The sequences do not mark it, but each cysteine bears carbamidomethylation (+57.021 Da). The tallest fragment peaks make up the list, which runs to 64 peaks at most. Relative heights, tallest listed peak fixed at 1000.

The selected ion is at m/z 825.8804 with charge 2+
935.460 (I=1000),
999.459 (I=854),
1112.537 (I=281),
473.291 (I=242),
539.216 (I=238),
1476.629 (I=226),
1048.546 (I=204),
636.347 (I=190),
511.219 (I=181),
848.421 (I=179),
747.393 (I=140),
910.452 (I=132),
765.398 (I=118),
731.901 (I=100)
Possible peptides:
- [-17.0265]-QTYYLSM[+15.9949]EYLQGR, probability 99%
Modified residues: cyclisation to pyroglutamate on the N-terminus and oxidation on M7 | Elemental formula: C74H107N17O24S | Explained intensity: 90% | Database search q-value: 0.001
Labelled peaks:
y4: 473.291
y5: 636.347
y6: 765.398
y8: 999.459
y9: 1112.537
b4: 539.216
b12: 1476.629
y6-18: 747.393
y8-64: 935.460
y9-64: 1048.546
a4: 511.219

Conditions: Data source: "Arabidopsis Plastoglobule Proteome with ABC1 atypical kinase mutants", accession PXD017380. The analysed material came from Arabidopsis thaliana. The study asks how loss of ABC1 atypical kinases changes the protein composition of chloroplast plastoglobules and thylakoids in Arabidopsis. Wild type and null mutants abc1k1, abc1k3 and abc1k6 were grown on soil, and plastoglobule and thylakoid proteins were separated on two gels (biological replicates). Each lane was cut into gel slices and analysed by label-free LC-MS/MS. Sample details: strain: Col-0; time: 2.5 weeks growth; medium: soil, 16 hour photoperiod. The digestion used trypsin. The mass spectrometer used for acquisition was Q Exactive.